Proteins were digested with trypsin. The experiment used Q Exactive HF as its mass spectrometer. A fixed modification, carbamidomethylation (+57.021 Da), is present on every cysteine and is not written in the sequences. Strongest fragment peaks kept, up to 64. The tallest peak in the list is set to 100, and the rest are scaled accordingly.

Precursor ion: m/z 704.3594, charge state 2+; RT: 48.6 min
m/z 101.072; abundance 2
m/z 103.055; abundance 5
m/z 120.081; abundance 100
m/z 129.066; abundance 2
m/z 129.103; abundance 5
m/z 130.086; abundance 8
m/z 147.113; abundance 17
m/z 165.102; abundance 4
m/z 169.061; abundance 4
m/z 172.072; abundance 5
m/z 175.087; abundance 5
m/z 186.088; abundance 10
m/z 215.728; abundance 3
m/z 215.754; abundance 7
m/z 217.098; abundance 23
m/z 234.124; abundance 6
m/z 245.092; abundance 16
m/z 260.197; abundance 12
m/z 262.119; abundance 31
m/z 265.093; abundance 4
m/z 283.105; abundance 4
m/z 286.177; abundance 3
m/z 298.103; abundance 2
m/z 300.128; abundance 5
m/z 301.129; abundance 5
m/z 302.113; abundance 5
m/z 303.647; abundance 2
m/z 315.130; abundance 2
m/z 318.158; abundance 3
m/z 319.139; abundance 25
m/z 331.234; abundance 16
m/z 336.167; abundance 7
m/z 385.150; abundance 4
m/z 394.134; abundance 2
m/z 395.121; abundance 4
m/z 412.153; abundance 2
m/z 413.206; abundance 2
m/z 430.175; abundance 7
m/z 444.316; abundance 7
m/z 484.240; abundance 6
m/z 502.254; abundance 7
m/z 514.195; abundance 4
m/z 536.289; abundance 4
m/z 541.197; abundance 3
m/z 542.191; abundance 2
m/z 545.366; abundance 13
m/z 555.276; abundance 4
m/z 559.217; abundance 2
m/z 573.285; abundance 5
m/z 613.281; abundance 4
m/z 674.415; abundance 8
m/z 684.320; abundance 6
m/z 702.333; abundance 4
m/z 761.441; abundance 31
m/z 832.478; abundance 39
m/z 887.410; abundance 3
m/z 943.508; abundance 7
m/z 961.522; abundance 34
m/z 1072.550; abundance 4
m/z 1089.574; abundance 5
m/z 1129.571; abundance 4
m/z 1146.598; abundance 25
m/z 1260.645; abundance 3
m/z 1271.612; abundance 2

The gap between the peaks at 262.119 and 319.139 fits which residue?
A gap of 57.020 fits glycine (G), residue mass 57.021.

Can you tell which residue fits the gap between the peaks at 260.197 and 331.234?
The match is alanine (A): gap 71.037, residue mass 71.037.

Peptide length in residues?
Its length is 13 residues.

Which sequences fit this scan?
FNGQEASETLAIK
Match confidence: firm

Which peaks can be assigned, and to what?
imm(F) 120.081, y8 832.478, y9 961.522, b2 262.119, y7 761.441, y11 1146.598, b3 319.139, y1 147.113, y3 331.234, b2-17 245.092, y5 545.366, y2 260.197, internal GQ 186.088, y1-17 130.086, y6 674.415, b4-17 430.175, y4 444.316, y9-18 943.508, a2 234.124, b3-18 301.129, internal NGQ 300.128, y1-18 129.103, internal NG 172.072, y10 1089.574, b3-17 302.113, y10-17 1072.550, y11-17 1129.571, y10-18^2+ 536.289, internal TLA 286.177, y12 1260.645, imm(Q) 101.072, internal GQE 315.130, b5-17 559.217